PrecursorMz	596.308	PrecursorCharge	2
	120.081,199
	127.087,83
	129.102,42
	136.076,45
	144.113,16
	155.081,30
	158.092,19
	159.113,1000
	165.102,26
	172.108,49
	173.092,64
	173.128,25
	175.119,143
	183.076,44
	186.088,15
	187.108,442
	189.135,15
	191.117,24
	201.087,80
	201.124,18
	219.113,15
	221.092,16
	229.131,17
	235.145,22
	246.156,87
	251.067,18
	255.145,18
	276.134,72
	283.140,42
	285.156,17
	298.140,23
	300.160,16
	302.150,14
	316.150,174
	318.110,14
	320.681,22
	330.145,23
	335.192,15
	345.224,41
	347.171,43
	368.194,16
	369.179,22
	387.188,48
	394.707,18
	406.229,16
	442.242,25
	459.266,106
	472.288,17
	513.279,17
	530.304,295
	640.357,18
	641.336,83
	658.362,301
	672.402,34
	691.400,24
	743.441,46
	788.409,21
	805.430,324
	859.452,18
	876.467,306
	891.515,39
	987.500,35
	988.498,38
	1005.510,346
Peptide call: SVEAFQANVAR 99%
PTMs: none; Theoretical neutral mass: 1190.6044 Da; Intensity explained: 85%; Backbone bonds with an ion: 9 of 10; Protein match: Ribosomal protein rpl13 (PTSG_04459, F2U8M2); Measured neutral mass: 1190.601 Da; Residues whose order the peaks leave open: S1-V2
Assigned peaks: y1 at 175.119 | y2 at 246.156 | y3 at 345.224 | y4 at 459.266 | y5 at 530.304 | y6 at 658.362 | y7 at 805.430 | y8 at 876.467 | y9 at 1005.510 | b2 at 187.108 | b3 at 316.150 | b4 at 387.188 | y1-NH3 at 158.092 | y2-NH3 at 229.131 | y4-NH3 at 442.242 | y5-NH3 at 513.279 | y6-NH3 at 641.336 | y7-NH3 at 788.409 | y7-NH3++ at 394.707 | y9-H2O at 987.500 | b3-H2O at 298.140 | b4-H2O at 369.179 | a2 at 159.113 | int(EA-CO) at 173.092 | int(EA-H2O) at 183.076 | int(AN) at 186.088 | int(AF-CO) at 191.117 | int(EA) at 201.087 | int(AF) at 219.113 | int(FQ) at 276.134 | int(ANV) at 285.156 | int(AFQ) at 347.171 | imm F at 120.081 | y9-H2O M+1 at 988.498

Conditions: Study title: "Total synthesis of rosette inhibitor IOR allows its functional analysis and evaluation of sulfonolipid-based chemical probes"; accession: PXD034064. The proteins were cleaved with trypsin.